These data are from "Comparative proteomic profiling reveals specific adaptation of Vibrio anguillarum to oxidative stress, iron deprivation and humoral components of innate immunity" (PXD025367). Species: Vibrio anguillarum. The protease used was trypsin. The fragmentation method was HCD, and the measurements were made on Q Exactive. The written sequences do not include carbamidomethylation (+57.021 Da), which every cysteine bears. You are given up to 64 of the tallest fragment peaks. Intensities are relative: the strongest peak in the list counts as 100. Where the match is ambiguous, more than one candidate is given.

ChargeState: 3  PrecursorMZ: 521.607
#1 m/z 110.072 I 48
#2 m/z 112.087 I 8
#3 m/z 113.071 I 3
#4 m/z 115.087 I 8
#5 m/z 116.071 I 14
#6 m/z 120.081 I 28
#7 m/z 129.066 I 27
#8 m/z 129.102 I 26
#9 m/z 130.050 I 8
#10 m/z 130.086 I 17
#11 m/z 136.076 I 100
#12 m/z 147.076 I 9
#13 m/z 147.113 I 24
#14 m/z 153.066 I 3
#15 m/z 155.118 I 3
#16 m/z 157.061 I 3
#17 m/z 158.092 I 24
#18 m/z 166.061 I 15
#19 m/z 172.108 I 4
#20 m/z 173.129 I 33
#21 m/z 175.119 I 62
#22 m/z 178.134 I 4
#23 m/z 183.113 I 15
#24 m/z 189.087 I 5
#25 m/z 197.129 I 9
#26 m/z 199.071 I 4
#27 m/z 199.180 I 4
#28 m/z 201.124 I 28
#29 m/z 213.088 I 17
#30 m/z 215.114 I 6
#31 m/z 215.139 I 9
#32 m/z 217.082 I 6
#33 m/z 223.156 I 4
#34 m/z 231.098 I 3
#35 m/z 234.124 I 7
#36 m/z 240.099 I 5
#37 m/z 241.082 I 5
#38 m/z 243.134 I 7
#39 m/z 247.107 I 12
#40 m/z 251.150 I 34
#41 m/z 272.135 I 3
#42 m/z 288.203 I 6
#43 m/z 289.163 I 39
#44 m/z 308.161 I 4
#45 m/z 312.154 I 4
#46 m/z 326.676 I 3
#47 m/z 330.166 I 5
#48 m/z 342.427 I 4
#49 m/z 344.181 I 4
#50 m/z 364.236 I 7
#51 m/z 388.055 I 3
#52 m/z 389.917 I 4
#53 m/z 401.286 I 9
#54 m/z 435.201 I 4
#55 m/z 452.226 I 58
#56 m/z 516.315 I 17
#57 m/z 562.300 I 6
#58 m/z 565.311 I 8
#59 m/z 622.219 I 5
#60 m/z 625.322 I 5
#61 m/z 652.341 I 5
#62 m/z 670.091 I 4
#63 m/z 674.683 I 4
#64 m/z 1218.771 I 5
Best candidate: LHLESMISSLYGGR (0.99)
Modified residues: none
Chemical formula: C68H111N19O21S
Calculated mass: 1561.7923 Da
Bonds covered: 7 of 13
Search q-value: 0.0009
From protein: ATP-dependent zinc metalloprotease FtsH (ftsH, A0AAW4ADW0)
Position in protein: 464-477
Species: Vibrio anguillarum
Neutral mass: 1561.799 Da
Order taken from the database: L1-H2, E4-S8
Ion assignments:
m/z 110.072: Imm-H
m/z 112.087: Imm-R-NH3
m/z 136.076: Imm-Y
m/z 158.092: y1-NH3
m/z 173.129: IS-CO internal
m/z 175.119: y1
m/z 183.113: IS-H2O internal
m/z 189.087: ES-CO internal
m/z 199.071: ES-H2O internal
m/z 201.124: IS internal
m/z 215.114: y2-NH3
m/z 215.139: LE-CO internal
m/z 217.082: ES internal
m/z 223.156: a2
m/z 243.134: LE internal
m/z 251.150: b2
m/z 272.135: y3-NH3
m/z 289.163: y3
m/z 312.154: LES-H2O internal
m/z 326.676: y6(2+)
m/z 330.166: LES internal
m/z 364.236: b3
m/z 435.201: y4-NH3
m/z 452.226: y4
m/z 562.300: b5-H2O
m/z 565.311: y5
m/z 652.341: y6